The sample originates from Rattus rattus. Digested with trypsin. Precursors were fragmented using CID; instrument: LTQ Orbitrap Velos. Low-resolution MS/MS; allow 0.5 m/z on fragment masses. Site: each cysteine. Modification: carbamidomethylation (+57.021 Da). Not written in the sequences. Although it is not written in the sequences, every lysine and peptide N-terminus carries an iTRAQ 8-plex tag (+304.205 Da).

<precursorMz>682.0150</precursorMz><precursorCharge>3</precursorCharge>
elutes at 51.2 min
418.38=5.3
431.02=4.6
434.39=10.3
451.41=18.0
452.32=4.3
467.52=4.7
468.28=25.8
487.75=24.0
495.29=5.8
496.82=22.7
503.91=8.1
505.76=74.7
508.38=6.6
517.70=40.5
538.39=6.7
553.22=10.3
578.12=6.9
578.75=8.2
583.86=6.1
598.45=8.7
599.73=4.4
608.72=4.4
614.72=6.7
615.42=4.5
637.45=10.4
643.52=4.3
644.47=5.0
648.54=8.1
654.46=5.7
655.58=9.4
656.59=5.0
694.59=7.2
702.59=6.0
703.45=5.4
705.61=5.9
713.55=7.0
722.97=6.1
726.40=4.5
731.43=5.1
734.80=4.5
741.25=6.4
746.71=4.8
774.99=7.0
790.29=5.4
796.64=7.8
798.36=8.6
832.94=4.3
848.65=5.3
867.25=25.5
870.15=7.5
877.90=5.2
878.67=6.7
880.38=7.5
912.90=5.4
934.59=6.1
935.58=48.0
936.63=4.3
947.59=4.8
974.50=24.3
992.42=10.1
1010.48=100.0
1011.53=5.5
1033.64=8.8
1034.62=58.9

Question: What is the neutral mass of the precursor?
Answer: 2043.023 Da, which is the difference m/z − 1.00728 multiplied by 3.

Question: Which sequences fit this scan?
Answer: EPLSFGVPDGSTGFSSR
Estimated confidence: very strong, 99%
Alternative assignments: none

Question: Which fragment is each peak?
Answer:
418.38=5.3 unknown
431.02=4.6 unknown
434.39=10.3 b1+
451.41=18.0 unknown
452.32=4.3 unknown
467.52=4.7 unknown
468.28=25.8 b6++
487.75=24.0 unknown
495.29=5.8 unknown
496.82=22.7 y10-H2O++
503.91=8.1 unknown
505.76=74.7 y10++
508.38=6.6 unknown
517.70=40.5 unknown
538.39=6.7 unknown
553.22=10.3 y5+
578.12=6.9 unknown
578.75=8.2 unknown
583.86=6.1 y12++
598.45=8.7 unknown
599.73=4.4 unknown
608.72=4.4 unknown
614.72=6.7 unknown
615.42=4.5 unknown
637.45=10.4 unknown
643.52=4.3 unknown
644.47=5.0 b3+
648.54=8.1 y13-H2O++
654.46=5.7 unknown
655.58=9.4 unknown
656.59=5.0 unknown
694.59=7.2 unknown
702.59=6.0 unknown
703.45=5.4 unknown
705.61=5.9 unknown
713.55=7.0 unknown
722.97=6.1 unknown
726.40=4.5 unknown
731.43=5.1 b4+
734.80=4.5 unknown
741.25=6.4 unknown
746.71=4.8 unknown
774.99=7.0 unknown
790.29=5.4 unknown
796.64=7.8 unknown
798.36=8.6 y8+
832.94=4.3 unknown
848.65=5.3 unknown
867.25=25.5 unknown
870.15=7.5 unknown
877.90=5.2 unknown
878.67=6.7 unknown
880.38=7.5 unknown
912.90=5.4 unknown
934.59=6.1 unknown
935.58=48.0 b6+ or b16++
936.63=4.3 unknown
947.59=4.8 unknown
974.50=24.3 unknown
992.42=10.1 unknown
1010.48=100.0 y10+
1011.53=5.5 y10+ M+1
1033.64=8.8 unknown
1034.62=58.9 b7+